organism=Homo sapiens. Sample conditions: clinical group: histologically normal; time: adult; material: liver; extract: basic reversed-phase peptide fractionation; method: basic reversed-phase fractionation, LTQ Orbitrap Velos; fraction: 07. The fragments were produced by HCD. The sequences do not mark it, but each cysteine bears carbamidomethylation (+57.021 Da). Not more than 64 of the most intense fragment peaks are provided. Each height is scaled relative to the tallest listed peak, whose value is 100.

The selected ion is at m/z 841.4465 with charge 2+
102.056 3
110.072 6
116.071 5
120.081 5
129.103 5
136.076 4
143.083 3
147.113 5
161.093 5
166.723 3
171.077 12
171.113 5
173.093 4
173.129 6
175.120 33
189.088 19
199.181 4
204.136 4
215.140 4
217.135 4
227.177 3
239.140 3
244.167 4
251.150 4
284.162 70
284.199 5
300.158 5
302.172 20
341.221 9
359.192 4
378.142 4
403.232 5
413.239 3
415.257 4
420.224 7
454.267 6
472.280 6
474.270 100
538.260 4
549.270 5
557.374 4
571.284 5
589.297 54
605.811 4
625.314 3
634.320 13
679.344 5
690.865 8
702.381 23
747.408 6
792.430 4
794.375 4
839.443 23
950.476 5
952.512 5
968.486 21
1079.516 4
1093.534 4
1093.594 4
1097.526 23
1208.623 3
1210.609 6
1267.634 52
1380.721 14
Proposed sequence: STLLGLEEHLN(+0.98)ALDR
How sure: high, 99%
PTMs: deamidation on N11 | Molecular formula: C72H120N20O26 | Calculated mass: 1680.8683 Da | Bond coverage: 12 of 14 | Protein match: Triokinase/FMN cyclase (TKFC, Q3LXA3) | Precursor neutral mass: 1680.878 Da | Order taken from the database: S1-T2, L13-D14
Peak identities:
- 102.056: imm(E)
- 110.072: imm(H)
- 161.093: a2
- 171.077: b2-H2O
- 171.113: internal LG
- 175.120: y1
- 189.088: b2
- 199.181: internal LL-CO
- 215.140: internal TL
- 227.177: internal LL
- 251.150: internal HL
- 284.162: b3-H2O
- 284.199: internal LLG
- 300.158: internal GLE
- 302.172: b3
- 403.232: y3
- 413.239: internal LGLE
- 415.257: b4
- 420.224: y7 2+
- 454.267: b5-H2O
- 472.280: b5
- 474.270: y4
- 549.270: y9 2+
- 571.284: y5-H2O
- 589.297: y5
- 605.811: y10 2+
- 625.314: y11-H2O 2+
- 634.320: y11 2+
- 690.865: y12 2+
- 702.381: y6
- 747.408: y13 2+
- 839.443: y7
- 950.476: y8-H2O
- 968.486: y8
- 1079.516: y9-H2O
- 1093.594: b10
- 1097.526: y9
- 1208.623: b11
- 1210.609: y10
- 1267.634: y11
- 1380.721: y12